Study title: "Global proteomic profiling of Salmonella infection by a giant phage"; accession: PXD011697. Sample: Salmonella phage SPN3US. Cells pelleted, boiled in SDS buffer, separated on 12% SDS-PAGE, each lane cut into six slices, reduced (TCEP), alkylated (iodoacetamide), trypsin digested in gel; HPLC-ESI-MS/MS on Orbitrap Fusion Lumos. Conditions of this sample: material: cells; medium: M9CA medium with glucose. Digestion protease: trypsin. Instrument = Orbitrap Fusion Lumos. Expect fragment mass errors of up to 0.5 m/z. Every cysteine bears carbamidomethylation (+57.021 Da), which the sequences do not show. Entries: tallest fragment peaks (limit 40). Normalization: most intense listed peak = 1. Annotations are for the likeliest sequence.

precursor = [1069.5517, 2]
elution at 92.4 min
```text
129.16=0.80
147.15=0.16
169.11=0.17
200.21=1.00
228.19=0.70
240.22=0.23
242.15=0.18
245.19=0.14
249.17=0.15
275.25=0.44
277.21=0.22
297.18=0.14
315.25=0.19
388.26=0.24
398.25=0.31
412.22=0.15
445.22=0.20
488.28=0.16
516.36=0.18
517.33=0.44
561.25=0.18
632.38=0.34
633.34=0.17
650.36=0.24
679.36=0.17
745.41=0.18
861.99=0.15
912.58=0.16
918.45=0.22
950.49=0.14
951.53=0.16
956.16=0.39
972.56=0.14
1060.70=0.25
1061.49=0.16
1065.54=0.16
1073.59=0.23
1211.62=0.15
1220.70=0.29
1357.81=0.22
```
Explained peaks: 147.15 y1 +K, 275.25 y2 +K, 517.33 y4 +EL, 632.38 y5 +D, 745.41 y6 +L, 972.56 y8 +NL, 1073.59 y9 +T, 1220.70 y10 +F, 1357.81 y11 +H, 679.36 y11^2, 861.99 y14^2 +YAM, 912.58 y15^2 +T, 956.16 y16^2 +S, 228.19 b2 +NI, 315.25 b3 +S, 650.36 b6 +TYA, 918.45 b8 +MH, 1065.54 b9 +F, 129.16 y1-18, 297.18 b3-18, 398.25 b4-18, 561.25 b5-18, 200.21 a2, 388.26 y3 or a4, 1060.70 precursor-18^2
Ranking:
#1 NISTYAMHFTNLLDELKK, 0.99
Modifications: none | Monoisotopic mass: 2137.0878 Da | Error: +0.5 ppm | Bond coverage: 13 of 17 | Stretches of unproven order: N1-I2, Y5-A6, N11-L12, E15-L16